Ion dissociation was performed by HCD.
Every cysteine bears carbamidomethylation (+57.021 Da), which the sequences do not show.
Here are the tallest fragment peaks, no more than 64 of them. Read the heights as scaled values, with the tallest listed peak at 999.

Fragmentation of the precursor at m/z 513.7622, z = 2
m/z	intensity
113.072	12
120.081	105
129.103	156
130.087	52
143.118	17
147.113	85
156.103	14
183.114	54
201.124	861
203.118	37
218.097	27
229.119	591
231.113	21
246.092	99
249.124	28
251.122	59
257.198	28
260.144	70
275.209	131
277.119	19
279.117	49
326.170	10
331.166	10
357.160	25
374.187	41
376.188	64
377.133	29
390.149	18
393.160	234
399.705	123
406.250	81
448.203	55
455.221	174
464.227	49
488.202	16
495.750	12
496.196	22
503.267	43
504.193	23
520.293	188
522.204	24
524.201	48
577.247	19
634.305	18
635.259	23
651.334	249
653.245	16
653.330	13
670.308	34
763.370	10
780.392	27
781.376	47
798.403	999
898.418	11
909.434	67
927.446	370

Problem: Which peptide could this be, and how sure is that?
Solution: VEFMNMKK
Probability: 99%

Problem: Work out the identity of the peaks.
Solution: y1 147.11 | y2 275.21 | y3 406.25 | y4 520.29 | y5 651.33 | y5 2+ 326.17 | y6 798.40 | y6 2+ 399.71 | y7 927.45 | y7 2+ 464.23 | b2 229.12 | b3 376.19 | y1-H2O 129.10 | y1-NH3 130.09 | y2-H2O 257.20 | y4-NH3 503.27 | y5-NH3 634.31 | y6-NH3 781.38 | y7-H2O 909.43 | y7-H2O 2+ 455.22 | a2 201.12 | MN-CO internal 218.10 | MN internal 246.09 | EF-CO internal 249.12 | FM-CO internal 251.12 | MK internal 260.14 | EF internal 277.12 | FM internal 279.12 | NMK internal 374.19 | MNM internal 377.13 | FMN internal 393.16 | EFMN internal 522.20 | FMNM internal 524.20 | imm. F 120.08

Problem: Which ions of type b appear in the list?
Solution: b2 and b3.

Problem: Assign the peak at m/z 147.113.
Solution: The ion at m/z 147.113 is y1, corresponding to the last residue (K), charge 1+.

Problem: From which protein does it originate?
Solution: Probable methyltransferase-like protein 25 (METTL25, Q8N6Q8), residues 148 to 155.